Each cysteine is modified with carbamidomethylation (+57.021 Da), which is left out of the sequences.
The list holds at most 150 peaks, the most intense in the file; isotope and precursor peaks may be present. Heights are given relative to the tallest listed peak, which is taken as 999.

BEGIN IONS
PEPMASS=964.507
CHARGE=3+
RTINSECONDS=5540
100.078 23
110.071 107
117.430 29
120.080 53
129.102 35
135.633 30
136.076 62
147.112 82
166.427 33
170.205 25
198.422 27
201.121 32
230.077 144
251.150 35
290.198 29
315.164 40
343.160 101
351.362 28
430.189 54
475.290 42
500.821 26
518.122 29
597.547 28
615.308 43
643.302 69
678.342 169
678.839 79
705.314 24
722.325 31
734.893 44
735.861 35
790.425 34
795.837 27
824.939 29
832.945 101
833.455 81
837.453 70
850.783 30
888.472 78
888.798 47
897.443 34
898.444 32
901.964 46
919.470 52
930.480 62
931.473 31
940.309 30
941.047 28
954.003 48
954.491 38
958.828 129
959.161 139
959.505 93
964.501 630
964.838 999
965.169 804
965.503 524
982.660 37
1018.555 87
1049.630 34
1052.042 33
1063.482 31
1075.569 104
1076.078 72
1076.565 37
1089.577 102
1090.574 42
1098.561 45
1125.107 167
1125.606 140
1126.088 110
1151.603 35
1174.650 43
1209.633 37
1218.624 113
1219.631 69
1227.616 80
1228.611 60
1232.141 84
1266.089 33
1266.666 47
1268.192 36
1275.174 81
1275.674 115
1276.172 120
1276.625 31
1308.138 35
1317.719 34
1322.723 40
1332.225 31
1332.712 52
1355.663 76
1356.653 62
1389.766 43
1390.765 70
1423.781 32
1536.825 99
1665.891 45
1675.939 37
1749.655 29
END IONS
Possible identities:
1) NDLSNVVDKLEPVLHEGLETVDNTLK (99%)
PTMs: none
Formula: C125H207N33O45
Monoisotopic mass: 2890.4924 Da
Explained intensity: 76%
Bonds covered: 19 of 25
Protein match: BPI fold-containing family A member 2 (BPIFA2, Q96DR5)
Protein positions: 27-52
Taxon: Homo sapiens
Measured neutral mass: 2890.499 Da
Residues whose order the peaks leave open: N1-D2, D8-K9, P12-V13, T20-V21, N23-L25
Interpreted peaks: prec 3+ isotope at 964.838, prec 3+ 2nd isotope at 965.169, prec 3+ at 964.501, prec 3+ 3rd isotope at 965.503, y12 2+ at 678.342, y20 2+ at 1125.107, b2 at 230.077, y20 2+ isotope at 1125.606, prec-NH3 3+ isotope at 959.161, prec-NH3 3+ at 958.828, y23 2+ 2nd isotope at 1276.172, y23 2+ isotope at 1275.674, y11 at 1218.624, immonium H at 110.071, y19 2+ at 1075.569, y10 at 1089.577, y15 2+ at 832.945, b3 at 343.160, b14 at 1536.825, y1 at 147.112, y23 2+ at 1275.174, b11 at 1227.616, y12 2+ isotope at 678.839, y16-H2O 2+ at 888.472, y12 at 1355.663, y19 2+ isotope at 1076.078, b15 2+ at 837.453, y11 isotope at 1219.631, b6 at 643.302, b17 2+ at 930.480, b11 isotope at 1228.611, b4 at 430.189, y8 at 919.470, y17 2+ at 954.003, y23-NH3 2+ at 1266.666, b16 2+ at 901.964, b10 at 1098.561, y13 2+ at 734.893, a6 at 615.308, y21 2+ at 1174.650, y4 at 475.290, y10 isotope at 1090.574, a3 at 315.164, y24-H2O 2+ at 1322.723, b11-H2O at 1209.633, internal LH at 251.150, y1-H2O at 129.102, b24-NH3 2+ at 1308.138, b21 2+ at 1151.603, y7 at 790.425

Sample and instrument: The biological source of the sample is Homo sapiens. The experiment used HCD for fragmentation.